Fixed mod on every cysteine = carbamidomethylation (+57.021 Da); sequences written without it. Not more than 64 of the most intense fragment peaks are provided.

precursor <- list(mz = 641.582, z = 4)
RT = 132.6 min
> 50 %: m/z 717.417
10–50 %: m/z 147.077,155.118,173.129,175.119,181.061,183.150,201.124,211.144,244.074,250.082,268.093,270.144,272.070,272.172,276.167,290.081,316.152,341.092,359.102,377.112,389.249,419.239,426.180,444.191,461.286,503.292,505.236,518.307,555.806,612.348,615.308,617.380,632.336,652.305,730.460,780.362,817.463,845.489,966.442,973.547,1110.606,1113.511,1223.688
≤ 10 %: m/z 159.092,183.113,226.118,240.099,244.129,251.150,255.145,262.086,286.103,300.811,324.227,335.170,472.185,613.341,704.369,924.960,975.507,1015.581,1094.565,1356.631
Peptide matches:
1. LSSLDVTHAALVDKFWQFGGSER, probability 90%
Modifications: none | Molecular formula: C116H175N31O35 | Calculated monoisotopic mass: 2562.2867 Da | Matched intensity: 24% | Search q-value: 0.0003 | Neutral mass: 2562.299 Da | Order not shown by the fragments: L1-S2, S3-V12, D13-K14, G19-E22
Identified fragments: 175.12 y1, 505.24 y5, 652.31 y6, 780.36 y7, 966.44 y8, 1113.51 y9, 1356.63 y11, 201.12 b2, 183.11 b2-H2O, 270.14 b3-H2O, 173.13 a2, 316.15 int. SLD, 159.09 imm(W)
Likely also present: ECSIPLLHQDLVVFPR, 3+, precursor 641.68. Ions: 272.17 y2, 290.08 b2, 377.11 b3, 419.24 y3, 518.31 y4, 617.38 y5, 730.46 y6, 845.49 y7, 973.55 y8, 1110.61 y9, 1223.69 y10

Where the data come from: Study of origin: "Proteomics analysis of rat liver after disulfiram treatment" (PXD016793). Source organism: Rattus norvegicus. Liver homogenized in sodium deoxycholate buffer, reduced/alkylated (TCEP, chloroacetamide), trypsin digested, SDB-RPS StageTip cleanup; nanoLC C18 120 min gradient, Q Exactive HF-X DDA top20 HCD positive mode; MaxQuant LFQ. The sample: strain: Sprague-Dawley; material: liver; treatment: none (standard diet alone); dose: 0 mg/kg body weight; medium: standard diet; time: 12 weeks. Protease used: trypsin. Method used for fragmentation: HCD.